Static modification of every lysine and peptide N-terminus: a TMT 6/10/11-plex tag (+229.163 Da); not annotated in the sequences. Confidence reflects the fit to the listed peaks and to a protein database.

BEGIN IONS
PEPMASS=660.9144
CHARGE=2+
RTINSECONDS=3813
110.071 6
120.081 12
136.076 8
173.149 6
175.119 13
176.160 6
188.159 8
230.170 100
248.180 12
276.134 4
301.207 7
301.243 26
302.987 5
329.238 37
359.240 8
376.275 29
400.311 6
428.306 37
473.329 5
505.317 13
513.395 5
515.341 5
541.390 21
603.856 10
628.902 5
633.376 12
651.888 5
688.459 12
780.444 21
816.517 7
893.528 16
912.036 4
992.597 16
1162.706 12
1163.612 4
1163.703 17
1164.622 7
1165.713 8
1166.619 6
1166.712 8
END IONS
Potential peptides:
1. VVIFQEK: firm
Chemical formula: C57[13C]8H107N11[15N]2O15 | Monoisotopic mass: 1319.8219 Da | Error: -5.8 ppm | Intensity explained: 68% | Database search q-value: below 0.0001 | Protein: Muscle-restricted coiled-coil protein (CAVIN4, F7A8K8) | Residues: 132-138
Matched peaks:
| m/z | ion |
|---|---|
| 376.275 | y(1) |
| 505.317 | y(2) |
| 633.376 | y(3) |
| 780.444 | y(4) |
| 893.528 | y(5) |
| 992.597 | y(6) |
| 329.238 | b(1) |
| 428.306 | b(2) |
| 541.390 | b(3) |
| 688.459 | b(4) |
| 816.517 | b(5) |
| 301.243 | a(1) |
| 400.311 | a(2) |
| 513.395 | a(3) |
| 276.134 | internal FQ |
| 120.081 | immonium F |
| 230.170 | cleaved tag |

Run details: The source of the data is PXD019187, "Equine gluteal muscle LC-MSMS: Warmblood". Sample organism: Equus caballus. Sample conditions: strain: Warmblood; material: gluteus medius muscle; mixed groups: myofibrillar myopathy and control horses in one TMT10 set; extract: RIPA buffer protein extract, tryptic peptides. The protease here was trypsin. Analysis was carried out on Q Exactive HF.